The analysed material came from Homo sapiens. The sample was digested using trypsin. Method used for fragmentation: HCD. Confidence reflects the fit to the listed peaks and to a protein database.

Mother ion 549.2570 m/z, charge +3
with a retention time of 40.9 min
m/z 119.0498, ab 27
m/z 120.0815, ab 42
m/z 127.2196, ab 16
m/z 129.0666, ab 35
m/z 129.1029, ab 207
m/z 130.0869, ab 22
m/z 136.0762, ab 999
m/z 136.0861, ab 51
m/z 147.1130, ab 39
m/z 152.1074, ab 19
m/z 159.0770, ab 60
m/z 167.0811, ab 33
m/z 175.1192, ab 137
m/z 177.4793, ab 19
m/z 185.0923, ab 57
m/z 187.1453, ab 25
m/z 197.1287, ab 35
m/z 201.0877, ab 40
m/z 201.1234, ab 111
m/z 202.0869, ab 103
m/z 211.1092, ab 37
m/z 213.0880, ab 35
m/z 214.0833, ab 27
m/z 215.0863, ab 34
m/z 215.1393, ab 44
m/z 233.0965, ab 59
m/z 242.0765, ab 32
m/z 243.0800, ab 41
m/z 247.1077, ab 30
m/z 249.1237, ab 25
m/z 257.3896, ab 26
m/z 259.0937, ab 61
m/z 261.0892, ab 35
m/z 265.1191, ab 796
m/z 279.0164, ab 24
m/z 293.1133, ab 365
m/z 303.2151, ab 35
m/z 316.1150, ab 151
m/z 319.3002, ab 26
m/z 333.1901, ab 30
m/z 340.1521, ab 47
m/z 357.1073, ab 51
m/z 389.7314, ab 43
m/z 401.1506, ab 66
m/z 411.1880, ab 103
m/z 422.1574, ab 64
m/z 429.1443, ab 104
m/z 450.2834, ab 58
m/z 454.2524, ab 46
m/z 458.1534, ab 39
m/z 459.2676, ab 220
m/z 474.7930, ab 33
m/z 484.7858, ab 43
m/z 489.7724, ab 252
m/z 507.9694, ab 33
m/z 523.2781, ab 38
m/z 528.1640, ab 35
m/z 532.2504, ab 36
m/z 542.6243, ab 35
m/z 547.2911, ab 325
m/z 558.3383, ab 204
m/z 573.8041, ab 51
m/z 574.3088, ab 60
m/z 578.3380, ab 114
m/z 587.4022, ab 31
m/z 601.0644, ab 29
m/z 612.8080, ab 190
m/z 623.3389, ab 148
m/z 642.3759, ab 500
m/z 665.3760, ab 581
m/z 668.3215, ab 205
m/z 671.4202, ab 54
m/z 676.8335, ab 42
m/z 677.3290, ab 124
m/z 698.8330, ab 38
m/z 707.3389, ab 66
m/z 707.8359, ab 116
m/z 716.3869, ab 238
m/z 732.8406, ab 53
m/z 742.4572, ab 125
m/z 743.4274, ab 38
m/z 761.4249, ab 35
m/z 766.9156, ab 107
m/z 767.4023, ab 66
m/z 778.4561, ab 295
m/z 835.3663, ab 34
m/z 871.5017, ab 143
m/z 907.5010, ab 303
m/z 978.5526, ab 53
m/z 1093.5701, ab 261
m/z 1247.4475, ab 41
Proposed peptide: YEEMN[+0.9840]AEISQFKR - 0.99
Formula: C71H108N18O25S; Precursor mass error: +2.3 ppm; Explained intensity: 58%; Source protein: Guanylate-binding protein 6 (GBP6, Q6ZN66); Precursor neutral mass: 1644.749 Da
Fragment ions:
ion	m/z
imm(F)	120.08
imm(Y)	136.08
y1	175.12
int. AE	201.09
int. IS	201.12
int. EM-28	233.10
int. EM-18	243.08
int. EE	259.09
int. EM	261.09
a2	265.12
b2	293.11
y2	303.22
int. N[+0.9840]AE	316.12
y5(2+)	333.19
y6(2+)	389.73
b3	422.16
y3	450.28
y7(2+)	454.25
y8(2+)	489.77
y9(2+)	547.29
y4	578.34
y10(2+)	612.81
y5	665.38
y11-18(2+)	668.32
y11(2+)	677.33
y12-18(2+)	732.84
y6-17	761.42
y6	778.46
y7	907.50
y9	1093.57